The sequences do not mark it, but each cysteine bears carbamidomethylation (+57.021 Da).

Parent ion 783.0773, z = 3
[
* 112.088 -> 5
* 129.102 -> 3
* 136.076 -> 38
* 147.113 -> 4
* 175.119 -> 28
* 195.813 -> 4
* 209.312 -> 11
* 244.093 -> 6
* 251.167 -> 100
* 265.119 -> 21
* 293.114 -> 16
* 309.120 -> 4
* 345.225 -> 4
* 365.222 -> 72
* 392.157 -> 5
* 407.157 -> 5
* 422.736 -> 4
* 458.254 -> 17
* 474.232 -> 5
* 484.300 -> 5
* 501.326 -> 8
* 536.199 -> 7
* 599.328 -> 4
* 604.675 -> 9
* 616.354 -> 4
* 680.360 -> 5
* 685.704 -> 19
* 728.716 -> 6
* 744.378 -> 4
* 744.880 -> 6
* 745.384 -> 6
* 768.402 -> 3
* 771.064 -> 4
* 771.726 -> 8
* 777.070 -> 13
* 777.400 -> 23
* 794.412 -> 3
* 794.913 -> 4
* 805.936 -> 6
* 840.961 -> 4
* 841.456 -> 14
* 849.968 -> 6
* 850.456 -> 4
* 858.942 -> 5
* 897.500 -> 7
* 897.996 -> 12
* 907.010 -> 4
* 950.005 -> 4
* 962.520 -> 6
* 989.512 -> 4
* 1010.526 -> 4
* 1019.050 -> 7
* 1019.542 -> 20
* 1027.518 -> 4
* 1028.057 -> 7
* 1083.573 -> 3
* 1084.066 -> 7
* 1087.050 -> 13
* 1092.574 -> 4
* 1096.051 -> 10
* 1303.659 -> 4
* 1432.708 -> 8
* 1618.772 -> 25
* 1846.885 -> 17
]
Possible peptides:
1. YENELALRQSVEADIN[+0.9840]GLRR (prob. 0.99)
Molecular formula: C99H163N31O35; Precursor mass error: +7.4 ppm; Protein match: Keratin, type I cytoskeletal 13 (KRT13, P13646); Order taken from the database: A6-R8, Q9-V11, G17-R19
Assignments: 112.088 is Imm-R-NH3, 136.076 is Imm-Y, 175.119 is y1+, 244.093 is int(EN), 251.167 is y4++, 265.119 is a2+, 293.114 is b2+, 365.222 is y6++, 407.157 is b3+, 422.736 is y7++, 458.254 is y8++, 484.300 is y4-NH3+, 501.326 is y4+, 536.199 is b4+, 599.328 is y5-NH3+, 616.354 is y5+, 685.704 is y18+++, 728.716 is y19+++, 777.070 is precursor-H2O+++, 777.400 is precursor-NH3+++, 805.936 is y14-NH3++, 840.961 is y15-H2O++, 841.456 is y15-NH3++, 849.968 is y15++, 897.500 is y8-H2O+, 897.996 is y16-NH3++, 962.520 is y17-NH3++, 989.512 is b8+, 1019.050 is y18-H2O++, 1019.542 is y18-NH3++, 1027.518 is y9-NH3+, 1028.057 is y18++, 1083.573 is y19-H2O++, 1084.066 is y19-NH3++, 1087.050 is b19++, 1092.574 is y19++, 1303.659 is b11+, 1432.708 is b12+, 1618.772 is b14+, 1846.885 is b16+

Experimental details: The sample is from Homo sapiens. Recorded for this sample: material: stimulated saliva; extract: LysC and trypsin digest; method: nano-LC C18 reversed phase, Q Exactive HF, top12 DDA HCD. Digestion enzyme: trypsin. Fragmentation type: HCD.